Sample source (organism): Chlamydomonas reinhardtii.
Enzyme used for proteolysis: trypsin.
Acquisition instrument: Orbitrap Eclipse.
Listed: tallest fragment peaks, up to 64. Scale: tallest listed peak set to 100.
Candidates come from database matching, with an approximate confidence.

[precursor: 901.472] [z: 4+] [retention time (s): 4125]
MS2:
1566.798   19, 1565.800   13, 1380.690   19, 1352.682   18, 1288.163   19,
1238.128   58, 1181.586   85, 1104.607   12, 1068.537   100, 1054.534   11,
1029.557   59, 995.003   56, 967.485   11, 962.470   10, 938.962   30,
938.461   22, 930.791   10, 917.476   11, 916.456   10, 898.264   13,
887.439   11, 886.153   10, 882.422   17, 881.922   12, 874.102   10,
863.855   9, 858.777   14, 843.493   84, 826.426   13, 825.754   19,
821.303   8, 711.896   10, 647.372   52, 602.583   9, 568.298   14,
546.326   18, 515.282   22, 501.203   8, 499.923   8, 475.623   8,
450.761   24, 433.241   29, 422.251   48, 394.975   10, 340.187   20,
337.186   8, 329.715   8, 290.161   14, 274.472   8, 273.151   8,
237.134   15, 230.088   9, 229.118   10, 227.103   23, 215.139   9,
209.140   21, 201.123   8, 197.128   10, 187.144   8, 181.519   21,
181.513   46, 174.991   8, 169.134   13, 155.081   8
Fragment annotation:
* 155.081 = internal GP
* 187.144 = a2
* 197.128 = b2-H2O
* 201.123 = y2-NH3
* 215.139 = b2
* 227.103 = internal PE
* 229.118 = internal VE
* 340.187 = internal PEL
* 422.251 = y8²⁺
* 433.241 = y4
* 450.761 = y9²⁺
* 515.282 = y10²⁺
* 546.326 = y5
* 568.298 = internal PELVE
* 647.372 = y6
* 825.754 = b22³⁺
* 843.493 = y8
* 858.777 = b23³⁺
* 881.922 = b16²⁺
* 882.422 = b16²⁺ 13C
* 938.461 = b17²⁺
* 938.962 = b17²⁺ 13C
* 995.003 = b18²⁺
* 1029.557 = y10
* 1054.534 = y29³⁺
* 1068.537 = b19²⁺
* 1181.586 = b21²⁺
* 1238.128 = b22²⁺
* 1380.690 = b25²⁺
Match: LTNLNWMHSASAGLEHLLFPELVEGPVTLTNAK (0.90)
Bonds covered: 14 of 32 | Order not fixed by the main ion series: L1-T2, N3-L4, N5-H16, P20-E21, P26-V27, T30-K33